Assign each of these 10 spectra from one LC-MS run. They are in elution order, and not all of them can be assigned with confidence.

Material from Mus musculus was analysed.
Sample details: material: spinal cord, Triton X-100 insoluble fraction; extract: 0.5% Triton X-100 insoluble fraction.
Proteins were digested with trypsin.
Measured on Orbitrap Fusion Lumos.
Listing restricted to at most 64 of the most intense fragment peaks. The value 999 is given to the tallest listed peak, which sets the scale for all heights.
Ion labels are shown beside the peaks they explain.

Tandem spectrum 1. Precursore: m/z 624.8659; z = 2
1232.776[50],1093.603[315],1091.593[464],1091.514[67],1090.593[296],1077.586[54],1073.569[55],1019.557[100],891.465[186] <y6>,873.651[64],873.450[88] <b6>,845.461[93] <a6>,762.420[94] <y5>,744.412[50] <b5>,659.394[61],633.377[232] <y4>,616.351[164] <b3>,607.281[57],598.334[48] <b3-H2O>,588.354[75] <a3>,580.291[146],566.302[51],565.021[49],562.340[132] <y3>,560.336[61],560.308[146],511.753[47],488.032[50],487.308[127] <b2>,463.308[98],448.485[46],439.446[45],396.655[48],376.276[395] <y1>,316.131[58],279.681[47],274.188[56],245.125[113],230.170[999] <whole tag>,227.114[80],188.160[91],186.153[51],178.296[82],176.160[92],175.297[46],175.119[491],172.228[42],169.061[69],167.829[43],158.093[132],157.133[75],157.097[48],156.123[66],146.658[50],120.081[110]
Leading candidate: K[+229.1629]EEAGEK[+229.1629] (0.60); [+229.1629]-KEEAGEK[+229.1629] (0.30)
These differ only in where the modification sits.
Neutral mass: 1247.717 Da

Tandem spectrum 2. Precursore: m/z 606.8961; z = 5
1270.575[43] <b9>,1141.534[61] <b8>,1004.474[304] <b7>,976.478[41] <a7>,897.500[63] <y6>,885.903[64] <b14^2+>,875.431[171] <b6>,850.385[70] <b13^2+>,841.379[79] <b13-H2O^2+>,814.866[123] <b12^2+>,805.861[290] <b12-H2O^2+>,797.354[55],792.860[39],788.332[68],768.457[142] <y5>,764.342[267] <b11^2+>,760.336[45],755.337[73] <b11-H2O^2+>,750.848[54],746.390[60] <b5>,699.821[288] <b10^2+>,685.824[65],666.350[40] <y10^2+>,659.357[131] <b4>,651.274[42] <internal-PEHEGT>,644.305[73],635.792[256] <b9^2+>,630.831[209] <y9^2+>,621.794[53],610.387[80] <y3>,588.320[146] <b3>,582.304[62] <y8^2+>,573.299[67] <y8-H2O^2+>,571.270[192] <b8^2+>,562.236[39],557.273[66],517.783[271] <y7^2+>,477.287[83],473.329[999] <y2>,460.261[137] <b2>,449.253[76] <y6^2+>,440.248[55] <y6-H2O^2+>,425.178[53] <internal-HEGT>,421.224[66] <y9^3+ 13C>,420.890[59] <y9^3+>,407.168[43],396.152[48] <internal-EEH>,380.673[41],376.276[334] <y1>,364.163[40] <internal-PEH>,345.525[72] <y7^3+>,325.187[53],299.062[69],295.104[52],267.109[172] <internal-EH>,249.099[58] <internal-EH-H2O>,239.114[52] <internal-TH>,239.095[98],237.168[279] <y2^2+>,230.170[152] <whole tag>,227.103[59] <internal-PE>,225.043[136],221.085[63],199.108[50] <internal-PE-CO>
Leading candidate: [+229.1629]-TEQASEEHEQETAAPEHEGTHPK[+229.1629] (0.99)
Neutral mass: 3029.444 Da

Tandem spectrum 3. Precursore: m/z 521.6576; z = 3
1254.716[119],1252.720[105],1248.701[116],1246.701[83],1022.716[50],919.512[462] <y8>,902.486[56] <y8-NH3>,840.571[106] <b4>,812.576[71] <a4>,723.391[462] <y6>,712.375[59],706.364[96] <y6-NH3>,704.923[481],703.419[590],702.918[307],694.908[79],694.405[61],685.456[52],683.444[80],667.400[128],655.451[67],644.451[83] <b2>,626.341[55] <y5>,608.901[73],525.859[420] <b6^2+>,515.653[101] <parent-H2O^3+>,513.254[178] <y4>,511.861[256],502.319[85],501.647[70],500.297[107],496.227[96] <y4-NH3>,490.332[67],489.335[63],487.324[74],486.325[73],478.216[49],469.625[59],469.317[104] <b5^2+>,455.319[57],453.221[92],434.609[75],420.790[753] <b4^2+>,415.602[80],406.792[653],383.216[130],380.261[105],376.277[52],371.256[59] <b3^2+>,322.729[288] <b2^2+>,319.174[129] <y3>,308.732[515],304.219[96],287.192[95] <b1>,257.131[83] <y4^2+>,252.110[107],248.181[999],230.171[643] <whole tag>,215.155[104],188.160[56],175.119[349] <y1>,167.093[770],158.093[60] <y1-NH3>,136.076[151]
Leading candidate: [+229.1629]-GK[+229.1629]PVPIH[+57.0215]GSR (0.75)
Neutral mass: 1561.951 Da

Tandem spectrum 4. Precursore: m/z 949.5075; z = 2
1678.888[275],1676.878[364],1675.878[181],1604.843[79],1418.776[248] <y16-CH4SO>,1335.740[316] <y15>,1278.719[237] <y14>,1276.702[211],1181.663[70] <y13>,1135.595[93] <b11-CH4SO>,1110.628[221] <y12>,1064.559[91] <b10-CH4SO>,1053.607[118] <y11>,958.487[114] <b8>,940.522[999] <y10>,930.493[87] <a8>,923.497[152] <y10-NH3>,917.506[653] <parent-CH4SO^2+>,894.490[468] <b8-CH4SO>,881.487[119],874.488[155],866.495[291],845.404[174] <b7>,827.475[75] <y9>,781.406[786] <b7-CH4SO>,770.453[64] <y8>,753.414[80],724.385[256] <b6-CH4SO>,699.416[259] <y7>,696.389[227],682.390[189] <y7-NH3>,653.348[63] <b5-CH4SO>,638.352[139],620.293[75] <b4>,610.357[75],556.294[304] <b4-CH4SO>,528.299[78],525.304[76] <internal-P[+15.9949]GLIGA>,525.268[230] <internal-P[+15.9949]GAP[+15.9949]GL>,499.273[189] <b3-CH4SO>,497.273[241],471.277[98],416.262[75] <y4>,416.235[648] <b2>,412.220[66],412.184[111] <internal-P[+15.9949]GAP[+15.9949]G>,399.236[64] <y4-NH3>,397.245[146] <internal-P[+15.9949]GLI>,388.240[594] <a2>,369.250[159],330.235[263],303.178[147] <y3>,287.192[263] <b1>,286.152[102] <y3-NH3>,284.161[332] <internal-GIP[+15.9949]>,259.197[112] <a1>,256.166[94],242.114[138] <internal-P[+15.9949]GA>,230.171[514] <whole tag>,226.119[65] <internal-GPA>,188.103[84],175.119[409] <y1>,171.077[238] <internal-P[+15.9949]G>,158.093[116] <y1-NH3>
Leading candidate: [+229.1629]-GEM[+15.9949]GPAGIP[+15.9949]GAP[+15.9949]GLIGAR (0.75)
Neutral mass: 1897.000 Da

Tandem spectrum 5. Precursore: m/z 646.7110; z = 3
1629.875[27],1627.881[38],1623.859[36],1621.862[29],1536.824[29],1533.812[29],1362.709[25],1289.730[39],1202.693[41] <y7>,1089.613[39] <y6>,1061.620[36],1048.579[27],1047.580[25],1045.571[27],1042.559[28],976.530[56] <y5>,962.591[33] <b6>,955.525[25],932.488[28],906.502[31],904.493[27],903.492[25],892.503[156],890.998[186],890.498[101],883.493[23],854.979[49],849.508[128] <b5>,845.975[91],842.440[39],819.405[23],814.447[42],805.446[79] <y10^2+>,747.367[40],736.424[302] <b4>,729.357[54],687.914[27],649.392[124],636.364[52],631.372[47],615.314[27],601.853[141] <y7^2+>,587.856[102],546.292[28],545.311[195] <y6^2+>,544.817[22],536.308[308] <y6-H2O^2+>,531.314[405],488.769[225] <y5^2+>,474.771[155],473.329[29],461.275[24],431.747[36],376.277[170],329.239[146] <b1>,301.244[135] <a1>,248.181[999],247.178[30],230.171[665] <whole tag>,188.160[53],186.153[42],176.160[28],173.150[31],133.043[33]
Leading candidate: [+229.1629]-VMLYLLEEK[+229.1629]E[+57.0215]R (0.15); [+229.1629]-VMLYLLE[+57.0215]EK[+229.1629]ER (0.10); [+229.1629]-VMLYLLEE[+57.0215]K[+229.1629]ER (0.10)
These differ only in where the modification sits.
Neutral mass: 1937.111 Da

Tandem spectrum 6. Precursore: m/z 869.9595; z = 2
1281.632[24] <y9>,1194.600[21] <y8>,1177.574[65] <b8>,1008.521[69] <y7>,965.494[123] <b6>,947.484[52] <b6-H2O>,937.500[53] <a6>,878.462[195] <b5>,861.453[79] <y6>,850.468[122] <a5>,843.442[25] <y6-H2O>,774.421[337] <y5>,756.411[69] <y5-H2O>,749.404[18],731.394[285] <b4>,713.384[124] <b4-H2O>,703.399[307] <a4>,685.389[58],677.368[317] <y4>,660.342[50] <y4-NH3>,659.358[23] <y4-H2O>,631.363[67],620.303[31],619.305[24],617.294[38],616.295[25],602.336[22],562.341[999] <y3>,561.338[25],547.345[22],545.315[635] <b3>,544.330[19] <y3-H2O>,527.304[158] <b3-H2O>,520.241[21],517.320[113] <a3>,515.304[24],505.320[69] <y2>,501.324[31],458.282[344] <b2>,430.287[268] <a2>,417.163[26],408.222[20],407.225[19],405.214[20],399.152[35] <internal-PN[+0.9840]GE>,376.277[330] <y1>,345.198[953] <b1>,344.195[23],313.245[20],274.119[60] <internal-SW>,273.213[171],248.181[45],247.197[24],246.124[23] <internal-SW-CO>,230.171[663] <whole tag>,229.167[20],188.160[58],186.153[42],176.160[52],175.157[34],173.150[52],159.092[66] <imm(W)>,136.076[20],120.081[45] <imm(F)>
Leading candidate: [+229.1629]-DISWFSPN[+0.9840]GEK[+229.1629] (0.99)
Neutral mass: 1737.904 Da

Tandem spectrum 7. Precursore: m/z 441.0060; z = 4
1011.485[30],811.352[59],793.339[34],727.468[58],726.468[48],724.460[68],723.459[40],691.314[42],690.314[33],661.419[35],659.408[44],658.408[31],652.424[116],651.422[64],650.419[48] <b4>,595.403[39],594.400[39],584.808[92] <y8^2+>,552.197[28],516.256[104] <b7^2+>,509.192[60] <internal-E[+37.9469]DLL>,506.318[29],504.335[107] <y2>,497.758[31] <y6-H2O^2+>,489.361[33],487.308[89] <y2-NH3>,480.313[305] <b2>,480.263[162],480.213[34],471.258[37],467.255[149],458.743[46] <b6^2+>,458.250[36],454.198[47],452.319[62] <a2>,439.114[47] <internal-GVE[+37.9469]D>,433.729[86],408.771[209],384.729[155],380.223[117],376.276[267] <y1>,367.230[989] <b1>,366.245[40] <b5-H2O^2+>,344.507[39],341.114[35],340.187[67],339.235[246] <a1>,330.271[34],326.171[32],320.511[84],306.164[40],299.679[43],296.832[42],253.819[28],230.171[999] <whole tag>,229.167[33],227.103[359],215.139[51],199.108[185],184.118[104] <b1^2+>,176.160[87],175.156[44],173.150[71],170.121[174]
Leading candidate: [+229.1629]-HLLGVEDLLQK[+229.1629] with a calcium ion in place of two protons (+37.947 Da) (unlocalised) (0.90)
Neutral mass: 1759.995 Da

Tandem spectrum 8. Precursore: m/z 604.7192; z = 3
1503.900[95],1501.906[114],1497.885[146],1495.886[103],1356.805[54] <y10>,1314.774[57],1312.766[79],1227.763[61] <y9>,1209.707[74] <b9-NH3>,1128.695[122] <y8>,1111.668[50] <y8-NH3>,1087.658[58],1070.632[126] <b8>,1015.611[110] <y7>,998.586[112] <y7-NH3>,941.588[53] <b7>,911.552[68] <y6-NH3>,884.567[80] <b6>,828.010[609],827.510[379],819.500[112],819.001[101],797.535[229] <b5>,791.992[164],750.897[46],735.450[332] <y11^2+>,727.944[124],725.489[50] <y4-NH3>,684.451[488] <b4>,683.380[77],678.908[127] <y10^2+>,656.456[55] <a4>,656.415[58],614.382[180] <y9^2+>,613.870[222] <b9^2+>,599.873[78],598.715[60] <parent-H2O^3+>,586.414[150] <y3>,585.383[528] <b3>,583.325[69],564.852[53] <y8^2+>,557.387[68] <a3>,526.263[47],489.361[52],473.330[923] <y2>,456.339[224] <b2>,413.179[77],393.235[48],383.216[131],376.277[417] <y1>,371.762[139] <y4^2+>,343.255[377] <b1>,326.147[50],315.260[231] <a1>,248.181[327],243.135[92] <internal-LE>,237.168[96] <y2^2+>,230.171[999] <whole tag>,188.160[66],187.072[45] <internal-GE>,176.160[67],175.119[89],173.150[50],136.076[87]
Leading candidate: [+229.1629]-LLEVLSGERLPK[+229.1629] (0.50); [+229.1629]-LLEVISGERLPK[+229.1629] (0.50)
Leucine and isoleucine cannot be told apart here.
Neutral mass: 1811.136 Da

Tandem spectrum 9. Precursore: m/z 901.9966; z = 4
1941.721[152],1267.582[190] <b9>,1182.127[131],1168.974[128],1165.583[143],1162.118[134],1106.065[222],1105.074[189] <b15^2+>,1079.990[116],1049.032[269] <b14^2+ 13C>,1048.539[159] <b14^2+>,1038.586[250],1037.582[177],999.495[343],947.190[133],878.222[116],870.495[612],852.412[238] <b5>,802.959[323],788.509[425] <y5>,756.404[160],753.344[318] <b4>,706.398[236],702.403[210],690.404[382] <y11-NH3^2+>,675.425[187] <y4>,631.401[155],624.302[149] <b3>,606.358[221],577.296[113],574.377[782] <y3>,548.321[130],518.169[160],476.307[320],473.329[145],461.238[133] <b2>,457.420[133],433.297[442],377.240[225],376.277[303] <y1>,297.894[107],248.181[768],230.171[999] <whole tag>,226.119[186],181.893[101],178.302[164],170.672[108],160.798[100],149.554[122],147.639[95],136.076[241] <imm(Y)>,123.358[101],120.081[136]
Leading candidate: [+229.1629]-C[+57.0215]AYEVTQAN[+0.9840]GK[+229.1629]WEVLIGSTHILTPTK[+229.1629] (0.85)
Neutral mass: 3603.957 Da

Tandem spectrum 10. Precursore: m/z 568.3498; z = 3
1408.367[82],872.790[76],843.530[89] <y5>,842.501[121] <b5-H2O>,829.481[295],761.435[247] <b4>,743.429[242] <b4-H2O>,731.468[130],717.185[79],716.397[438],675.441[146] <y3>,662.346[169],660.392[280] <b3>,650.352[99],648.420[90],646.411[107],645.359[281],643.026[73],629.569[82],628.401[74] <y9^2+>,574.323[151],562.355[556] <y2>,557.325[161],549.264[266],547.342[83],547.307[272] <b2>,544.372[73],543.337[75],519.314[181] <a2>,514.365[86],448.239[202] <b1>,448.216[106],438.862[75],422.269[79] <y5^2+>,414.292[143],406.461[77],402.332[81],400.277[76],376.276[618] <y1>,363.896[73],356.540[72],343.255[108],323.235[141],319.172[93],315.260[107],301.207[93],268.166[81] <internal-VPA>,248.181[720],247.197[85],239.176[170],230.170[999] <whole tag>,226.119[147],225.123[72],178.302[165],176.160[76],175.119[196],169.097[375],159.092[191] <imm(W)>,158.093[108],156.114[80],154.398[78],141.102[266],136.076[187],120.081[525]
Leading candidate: [+229.1629]-W[+31.9898]VITVPAIWK[+229.1629] (0.85)
Neutral mass: 1702.028 Da